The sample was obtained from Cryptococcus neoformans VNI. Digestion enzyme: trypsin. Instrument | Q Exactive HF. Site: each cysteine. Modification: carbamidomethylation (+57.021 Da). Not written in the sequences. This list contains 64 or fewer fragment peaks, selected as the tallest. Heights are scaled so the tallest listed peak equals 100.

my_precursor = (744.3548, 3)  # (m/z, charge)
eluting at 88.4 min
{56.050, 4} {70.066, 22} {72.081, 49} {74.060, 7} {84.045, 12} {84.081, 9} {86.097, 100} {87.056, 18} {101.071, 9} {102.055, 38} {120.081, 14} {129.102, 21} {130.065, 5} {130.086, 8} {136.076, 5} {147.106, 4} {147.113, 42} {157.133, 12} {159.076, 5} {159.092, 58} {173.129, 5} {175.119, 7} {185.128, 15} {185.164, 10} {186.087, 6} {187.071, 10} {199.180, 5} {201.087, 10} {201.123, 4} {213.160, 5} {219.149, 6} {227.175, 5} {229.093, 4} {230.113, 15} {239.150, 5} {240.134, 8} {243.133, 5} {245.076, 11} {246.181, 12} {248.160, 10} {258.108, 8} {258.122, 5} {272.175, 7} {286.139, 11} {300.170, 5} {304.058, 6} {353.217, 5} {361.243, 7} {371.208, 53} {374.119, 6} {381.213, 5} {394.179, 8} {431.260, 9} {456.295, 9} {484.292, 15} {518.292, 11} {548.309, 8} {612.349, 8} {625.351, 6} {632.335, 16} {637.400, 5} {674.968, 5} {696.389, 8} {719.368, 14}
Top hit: LAWLGAEVDEEANNSNSGGAVK (very likely, 90%)
Modifications: none
Theoretical neutral mass: 2230.0502 Da
Error: -3.4 ppm
Matched intensity: 71%
Cleavages seen: 10 of 21
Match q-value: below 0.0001
Source protein: Probable acetate kinase (CNAG_06432, J9W3A6)
Position in protein: 377-398
Species: Cryptococcus neoformans
Observed mass: 2230.043 Da
Residues whose order the peaks leave open: L1-A2, G5-A6, E7-N14, G18-A20
Identified fragments:
147.113  y1 +K
74.060  y1++
246.181  y2 +V
431.260  y5 +GGA
518.292  y6 +S
632.335  y7 +N
719.368  y8 +S
185.128  b2 +LA
371.208  b3 +W
484.292  b4 +L
612.349  b6 +GA
129.102  y1-H2O
130.086  y1-NH3
157.133  a2
456.295  a4
186.087  int. AN
201.087  int. AE
229.093  int. NN
245.076  int. DE
258.108  int. GAE
258.122  int. AW
272.175  int. WL-CO
300.170  int. WL
374.119  int. DEE
72.081  V immonium
84.045  E-H2O immonium
84.081  K-NH3 immonium
86.097  L/I immonium
87.056  N immonium
102.055  E immonium
159.092  W immonium